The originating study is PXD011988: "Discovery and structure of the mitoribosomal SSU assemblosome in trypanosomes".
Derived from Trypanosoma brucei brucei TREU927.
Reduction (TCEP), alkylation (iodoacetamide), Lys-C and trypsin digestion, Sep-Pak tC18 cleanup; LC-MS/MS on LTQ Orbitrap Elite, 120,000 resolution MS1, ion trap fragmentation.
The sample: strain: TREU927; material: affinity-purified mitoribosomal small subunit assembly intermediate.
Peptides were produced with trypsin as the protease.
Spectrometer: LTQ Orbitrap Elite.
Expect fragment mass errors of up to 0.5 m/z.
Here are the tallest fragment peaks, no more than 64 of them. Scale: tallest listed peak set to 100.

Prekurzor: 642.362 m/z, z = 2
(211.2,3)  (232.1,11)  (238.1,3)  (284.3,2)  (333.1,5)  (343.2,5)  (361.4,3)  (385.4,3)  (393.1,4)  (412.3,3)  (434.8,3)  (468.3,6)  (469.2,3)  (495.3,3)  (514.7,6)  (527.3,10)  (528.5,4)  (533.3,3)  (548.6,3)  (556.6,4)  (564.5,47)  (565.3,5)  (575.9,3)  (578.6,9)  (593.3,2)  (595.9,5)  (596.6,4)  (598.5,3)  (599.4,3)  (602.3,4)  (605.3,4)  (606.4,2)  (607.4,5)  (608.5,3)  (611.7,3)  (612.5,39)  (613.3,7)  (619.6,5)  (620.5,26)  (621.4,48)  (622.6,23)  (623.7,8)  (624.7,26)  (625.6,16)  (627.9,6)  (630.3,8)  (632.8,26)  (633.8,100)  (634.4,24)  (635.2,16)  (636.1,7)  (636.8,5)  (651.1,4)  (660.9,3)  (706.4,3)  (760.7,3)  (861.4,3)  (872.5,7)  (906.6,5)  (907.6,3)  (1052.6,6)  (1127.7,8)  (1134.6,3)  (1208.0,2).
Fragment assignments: y2 +GR (232.1), y8 (872.5), y10 +VR (1127.7), y10^2 (564.5), b3 +RVR (412.3), b9 (1052.6), y3-H2O (343.2), b2-H2O (238.1), b6-NH3 (706.4), b8-NH3 (906.6), precursor-H2O^2 (633.8), b8-NH3 iso1 (907.6)
Best candidate: RVRPITAEEGR
Estimated probability: 99%
Modifications: none | Calculated mass: 1282.7106 Da | Intensity explained: 32% | Cleavages seen: 3 of 10 | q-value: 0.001 | Order taken from the database: V2-R3, P4-E9, G10-R11